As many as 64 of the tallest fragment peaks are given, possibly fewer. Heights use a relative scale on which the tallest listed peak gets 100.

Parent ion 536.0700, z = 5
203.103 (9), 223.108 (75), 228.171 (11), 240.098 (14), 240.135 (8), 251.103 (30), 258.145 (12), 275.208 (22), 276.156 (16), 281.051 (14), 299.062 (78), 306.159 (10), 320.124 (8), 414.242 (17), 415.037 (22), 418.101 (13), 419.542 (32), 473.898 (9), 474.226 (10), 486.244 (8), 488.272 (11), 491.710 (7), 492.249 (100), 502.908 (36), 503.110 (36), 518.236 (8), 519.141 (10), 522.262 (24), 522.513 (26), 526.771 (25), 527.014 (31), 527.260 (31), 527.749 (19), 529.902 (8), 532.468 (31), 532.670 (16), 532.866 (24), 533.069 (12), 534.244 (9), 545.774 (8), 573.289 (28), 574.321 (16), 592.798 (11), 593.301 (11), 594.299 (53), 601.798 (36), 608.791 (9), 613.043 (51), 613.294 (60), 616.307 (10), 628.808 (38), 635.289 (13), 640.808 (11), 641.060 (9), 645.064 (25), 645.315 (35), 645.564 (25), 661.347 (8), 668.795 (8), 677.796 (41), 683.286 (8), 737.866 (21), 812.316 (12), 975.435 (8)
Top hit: VKTEDEKEKDPEEKKEVTEEEK
Estimated probability: 90%
Competing matches: none
Formula: C112H186N28O47; Precursor error: +4.1 ppm; Explained intensity: 26%; Bond coverage: 8 of 21; From protein: Histone deacetylase 1 (HDAC1, Q13547); Position in protein: 443-464; Organism: Homo sapiens
Annotation:
203.103  y3(2+)
228.171  b2
258.145  y2-H2O
276.156  y2
492.249  y12(3+)
532.468  prec-H2O(5+)
532.670  prec-NH3(5+)
532.866  prec-NH3(5+) isotope
533.069  prec-NH3(5+) 2nd isotope
534.244  y4
573.289  b5
592.798  b10-H2O(2+)
593.301  b10-H2O(2+) isotope
601.798  b10(2+)
616.307  y15(3+)
635.289  y5
737.866  y12(2+)

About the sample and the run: Organism: Homo sapiens. Recorded for this sample: material: glioblastoma cell line cells. How were the ions fragmented? By HCD.